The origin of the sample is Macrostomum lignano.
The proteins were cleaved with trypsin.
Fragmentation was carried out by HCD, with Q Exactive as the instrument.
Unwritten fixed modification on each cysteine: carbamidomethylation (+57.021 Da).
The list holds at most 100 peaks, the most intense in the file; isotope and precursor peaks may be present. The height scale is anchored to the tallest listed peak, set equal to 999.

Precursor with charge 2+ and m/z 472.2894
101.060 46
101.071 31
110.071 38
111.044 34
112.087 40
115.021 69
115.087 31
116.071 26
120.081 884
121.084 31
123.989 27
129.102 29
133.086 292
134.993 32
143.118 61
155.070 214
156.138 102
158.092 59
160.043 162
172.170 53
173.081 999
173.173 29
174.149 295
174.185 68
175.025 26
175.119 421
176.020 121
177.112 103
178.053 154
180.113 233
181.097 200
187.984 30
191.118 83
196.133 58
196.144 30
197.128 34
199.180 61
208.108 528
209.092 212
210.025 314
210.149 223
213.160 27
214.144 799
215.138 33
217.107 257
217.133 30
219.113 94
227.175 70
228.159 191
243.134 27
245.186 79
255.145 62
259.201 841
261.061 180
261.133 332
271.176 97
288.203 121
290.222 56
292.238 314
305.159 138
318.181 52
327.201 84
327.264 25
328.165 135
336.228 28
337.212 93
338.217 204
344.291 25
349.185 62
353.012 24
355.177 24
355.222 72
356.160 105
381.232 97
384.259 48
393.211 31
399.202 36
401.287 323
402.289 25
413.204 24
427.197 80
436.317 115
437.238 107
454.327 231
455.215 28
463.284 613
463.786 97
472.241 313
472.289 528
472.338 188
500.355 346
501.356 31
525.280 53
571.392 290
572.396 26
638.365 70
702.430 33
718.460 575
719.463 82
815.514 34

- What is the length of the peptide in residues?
  Residues: 8.

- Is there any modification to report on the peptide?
  Negative.

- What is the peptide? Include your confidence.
  QPFAVLLR
Assignment confidence: 99%
Close rivals: none

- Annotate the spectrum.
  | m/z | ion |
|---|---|
| 120.08 | imm F |
| 463.28 | precursor-18(2+) |
| 718.46 | y6 |
| 208.11 | b2-18 |
| 472.29 | precursor(2+) |
| 175.12 | y1 |
| 500.36 | y4 |
| 401.29 | y3 |
| 571.39 | y5 |
| 209.09 | b2-17 |
| 288.20 | y2 |
| 356.16 | b3-17 |
| 463.79 | precursor-18(2+)+i |
| 271.18 | y2-17 |
| 719.46 | y6+i |
| 427.20 | b4-17 |
| 638.37 | b6-18 |
| 158.09 | y1-17 |
| 525.28 | b5-18 |
| 318.18 | int. FAV |
| 384.26 | y3-17 |
| 112.09 | imm R-17 |
| 815.51 | y7 |
| 501.36 | y4+i |
| 101.07 | a1 |
| 121.08 | imm F+i |
| 572.40 | y5+i |
| 402.29 | y3+i |
| 355.18 | b3-18 |